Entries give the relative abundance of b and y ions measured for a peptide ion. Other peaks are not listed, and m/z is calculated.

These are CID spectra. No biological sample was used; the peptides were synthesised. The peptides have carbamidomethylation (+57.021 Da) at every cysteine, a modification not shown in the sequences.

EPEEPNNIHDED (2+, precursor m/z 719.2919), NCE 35
```text
356.145 Th / 1 <b(3)>
477.202 Th / 10 <y(8)^2>
485.188 Th / 2 <b(4)>
515.173 Th / 27 <y(4)>
530.738 Th / 1 <b(9)^2>
541.723 Th / 4 <y(9)^2>
588.252 Th / 3 <b(10)^2>
606.244 Th / 4 <y(10)^2>
628.257 Th / 11 <y(5)>
652.773 Th / 5 <b(11)^2>
654.771 Th / 1 <y(11)^2>
742.300 Th / 9 <y(6)>
856.343 Th / 3 <y(7)>
923.411 Th / 2 <b(8)>
953.396 Th / 100 <y(8)>
1060.469 Th / 2 <b(9)>
1082.438 Th / 5 <y(9)>
```

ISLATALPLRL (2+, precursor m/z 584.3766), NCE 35
```text
201.123 Th / 2 <b(2)>
288.203 Th / 3 <y(2)>
306.216 Th / 1 <y(5)^2>
314.207 Th / 2 <b(3)>
385.245 Th / 8 <b(4)>
401.287 Th / 1 <y(3)>
484.319 Th / 4 <y(9)^2>
486.292 Th / 4 <b(5)>
498.340 Th / 100 <y(4)>
518.829 Th / 33 <b(10)^2>
527.835 Th / 2 <y(10)^2>
557.329 Th / 22 <b(6)>
611.424 Th / 52 <y(5)>
670.413 Th / 30 <b(7)>
682.461 Th / 29 <y(6)>
783.509 Th / 35 <y(7)>
854.546 Th / 15 <y(8)>
880.550 Th / 2 <b(9)>
967.630 Th / 6 <y(9)>
1036.651 Th / 2 <b(10)>
1054.662 Th / 2 <y(10)>
```

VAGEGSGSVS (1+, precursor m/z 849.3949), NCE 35
```text
357.177 Th / 3 <b(4)>
414.198 Th / 3 <b(5)>
436.204 Th / 4 <y(5)>
493.225 Th / 15 <y(6)>
501.230 Th / 6 <b(6)>
558.252 Th / 7 <b(7)>
622.268 Th / 4 <y(7)>
645.284 Th / 28 <b(8)>
679.289 Th / 41 <y(8)>
744.352 Th / 100 <b(9)>
750.326 Th / 3 <y(9)>
```

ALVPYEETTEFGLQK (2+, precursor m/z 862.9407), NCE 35
```text
445.277 Th / 3 <y(4)>
592.345 Th / 3 <y(5)>
673.356 Th / 1 <b(6)>
721.388 Th / 100 <y(6)>
770.880 Th / 13 <y(13)^2>
802.398 Th / 1 <b(7)>
822.436 Th / 2 <y(7)>
923.483 Th / 2 <y(8)>
1052.526 Th / 3 <y(9)>
1133.536 Th / 2 <b(10)>
1181.568 Th / 2 <y(10)>
1280.604 Th / 2 <b(11)>
1441.685 Th / 18 <y(12)>
1578.769 Th / 1 <b(14)>
```